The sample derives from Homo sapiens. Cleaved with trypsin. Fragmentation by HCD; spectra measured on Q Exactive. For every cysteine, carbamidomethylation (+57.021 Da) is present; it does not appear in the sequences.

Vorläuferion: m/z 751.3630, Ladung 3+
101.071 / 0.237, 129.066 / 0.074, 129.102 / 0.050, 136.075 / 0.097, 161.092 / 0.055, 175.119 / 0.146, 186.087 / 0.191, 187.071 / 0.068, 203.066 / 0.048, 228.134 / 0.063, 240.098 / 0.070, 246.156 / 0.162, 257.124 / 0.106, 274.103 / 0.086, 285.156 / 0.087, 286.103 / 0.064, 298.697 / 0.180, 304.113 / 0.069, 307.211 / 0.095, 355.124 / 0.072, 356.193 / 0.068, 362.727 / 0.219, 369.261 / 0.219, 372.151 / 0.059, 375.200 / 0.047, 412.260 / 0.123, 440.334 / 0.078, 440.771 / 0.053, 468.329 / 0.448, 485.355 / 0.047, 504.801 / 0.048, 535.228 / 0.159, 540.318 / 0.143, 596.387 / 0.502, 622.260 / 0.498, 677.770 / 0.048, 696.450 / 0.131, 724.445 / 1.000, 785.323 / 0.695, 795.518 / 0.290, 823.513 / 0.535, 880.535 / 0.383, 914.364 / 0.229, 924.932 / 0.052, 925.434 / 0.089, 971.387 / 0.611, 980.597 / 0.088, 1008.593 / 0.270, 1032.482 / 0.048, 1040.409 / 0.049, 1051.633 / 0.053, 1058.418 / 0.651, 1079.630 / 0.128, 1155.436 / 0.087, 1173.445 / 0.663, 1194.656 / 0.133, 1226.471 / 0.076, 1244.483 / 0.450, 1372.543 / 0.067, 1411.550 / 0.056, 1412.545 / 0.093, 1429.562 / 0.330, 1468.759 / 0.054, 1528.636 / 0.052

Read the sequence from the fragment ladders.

Neutral precursor mass: 2251.067 Da, from m/z 751.3630 at charge 3+.

y ions in order from the C-terminus, measured from water plus a proton (19.018):
y1 175.119: +156.101 = R
y2 246.156: +71.037 = A
y3 375.200: +129.044 = E
y4 535.228: +160.028 = C(+57.02)
y5 622.260: +87.032 = S
y6 785.323: +163.063 = Y
y7 914.364: +129.041 = E
y8 971.387: +57.023 = G
y9 1058.418: +87.031 = S
y10 1173.445: +115.027 = D
y11 1244.483: +71.038 = A
y12 1372.543: +128.060 = Q
y13 1429.562: +57.019 = G
y14 1528.636: +99.074 = V
Difference between MH+ and the last y ion: 723.44 = a gap, left open

b series, reading in from the N-terminus, initial value a proton (1.007):
b ion 369.261: +368.254 = a gap, left open
b ion 468.329: +99.068 = V
b ion 596.387: +128.058 = Q
b ion 724.445: +128.058 = Q
b ion 823.513: +99.068 = V
b ion 880.535: +57.022 = G
b ion 1008.593: +128.058 = Q
b ion 1079.630: +71.037 = A
b ion 1194.656: +115.026 = D

Sequence with mass gaps: [368.254]VQQVGQADSGEYSCEAR.

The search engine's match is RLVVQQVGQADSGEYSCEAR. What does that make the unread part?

The gap of 368.254 is RLV, calculated 368.254.
Calculated mass 2251.065 Da; observed 2251.067 Da.

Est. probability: 0.99
Annotated peaks: 101.071 (Imm-Q) | 136.075 (Imm-Y) | 175.119 (y1) | 186.087 (internal GQ) | 187.071 (internal AD) | 203.066 (internal DS) | 228.134 (internal VQ) | 246.156 (y2) | 257.124 (internal QQ) | 274.103 (internal ADS) | 285.156 (internal QVG) | 298.697 (b5(2+)) | 356.193 (internal VQQ) | 362.727 (b6(2+)) | 369.261 (b3) | 372.151 (internal GQAD) | 375.200 (y3) | 412.260 (b7(2+)) | 440.334 (a4) | 440.771 (b8(2+)) | 468.329 (b4) | 504.801 (b9(2+)) | 535.228 (y4) | 540.318 (b10(2+)) | 596.387 (b5) | 622.260 (y5) | 677.770 (y12-H2O(2+)) | 696.450 (a6) | 724.445 (b6) | 785.323 (y6) | 795.518 (a7) | 823.513 (b7) | 880.535 (b8) | 914.364 (y7) | 971.387 (y8) | 980.597 (a9) | 1008.593 (b9) | 1040.409 (y9-H2O) | 1051.633 (a10) | 1058.418 (y9) | 1079.630 (b10) | 1155.436 (y10-H2O) | 1173.445 (y10) | 1194.656 (b11) | 1226.471 (y11-H2O) | 1244.483 (y11) | 1372.543 (y12) | 1411.550 (y13-H2O) | 1412.545 (y13-NH3) | 1429.562 (y13) | 1528.636 (y14)